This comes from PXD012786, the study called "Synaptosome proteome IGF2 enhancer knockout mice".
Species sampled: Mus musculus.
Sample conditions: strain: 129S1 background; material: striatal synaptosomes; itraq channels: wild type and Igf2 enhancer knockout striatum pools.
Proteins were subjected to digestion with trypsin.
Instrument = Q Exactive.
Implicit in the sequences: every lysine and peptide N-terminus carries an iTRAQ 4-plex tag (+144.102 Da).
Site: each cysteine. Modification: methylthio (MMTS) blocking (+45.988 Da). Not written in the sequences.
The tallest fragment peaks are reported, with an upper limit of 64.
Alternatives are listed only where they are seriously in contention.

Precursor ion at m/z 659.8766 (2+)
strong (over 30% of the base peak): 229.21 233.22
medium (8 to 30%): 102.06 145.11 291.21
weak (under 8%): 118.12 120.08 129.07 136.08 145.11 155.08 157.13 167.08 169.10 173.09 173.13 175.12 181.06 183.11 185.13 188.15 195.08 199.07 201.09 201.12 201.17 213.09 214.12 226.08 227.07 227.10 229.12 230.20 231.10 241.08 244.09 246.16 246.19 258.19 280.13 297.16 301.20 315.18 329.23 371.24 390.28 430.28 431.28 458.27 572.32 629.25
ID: IAENVEEVK
Certainty: very likely, 90%
Chemical formula: C52[13C]6H99N13[15N]2O19
Explained intensity: 16%
Protein: Syntaxin-1A (Stx1a, O35526)
Measured neutral mass: 1317.739 Da
Stretches of unproven order: V5-E7
Explained peaks: y1 at 291.21, y2 at 390.28, b1 at 258.19, b2 at 329.23, b3 at 458.27, b4 at 572.32, a1 at 230.20, a3 at 430.28, Imm-E at 102.06, tag ion at 145.11